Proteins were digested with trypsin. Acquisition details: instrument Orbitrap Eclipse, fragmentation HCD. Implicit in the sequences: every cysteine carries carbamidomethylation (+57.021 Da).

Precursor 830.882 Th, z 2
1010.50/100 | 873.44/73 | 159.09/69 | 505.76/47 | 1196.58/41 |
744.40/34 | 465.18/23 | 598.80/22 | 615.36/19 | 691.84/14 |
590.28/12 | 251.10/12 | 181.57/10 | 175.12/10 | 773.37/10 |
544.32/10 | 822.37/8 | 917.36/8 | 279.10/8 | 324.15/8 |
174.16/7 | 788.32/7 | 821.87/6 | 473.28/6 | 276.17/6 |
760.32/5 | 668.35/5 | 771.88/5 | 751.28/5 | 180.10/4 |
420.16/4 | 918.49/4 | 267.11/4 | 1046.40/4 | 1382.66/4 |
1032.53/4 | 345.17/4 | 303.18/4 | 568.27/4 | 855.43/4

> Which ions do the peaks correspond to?
175.12 y1, 303.18 y2, 473.28 y3, 544.32 y4, 615.36 y5, 744.40 y6, 873.44 y7, 1010.50 y8, 505.76 y8++, 1196.58 y9, 598.80 y9++, 1382.66 y10, 691.84 y10++, 773.37 y11++, 279.10 b2, 465.18 b3, 788.32 b5, 917.36 b6, 1046.40 b7, 855.43 y7-H2O, 590.28 y9-NH3++, 251.10 a2, 760.32 a5, 821.87 precursor-H2O++, 822.37 precursor-NH3++, 267.11 internal HE, 324.15 internal WH, 159.09 imm(W)

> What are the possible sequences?
DYWWHEEAAK[Acetyl]QR, confident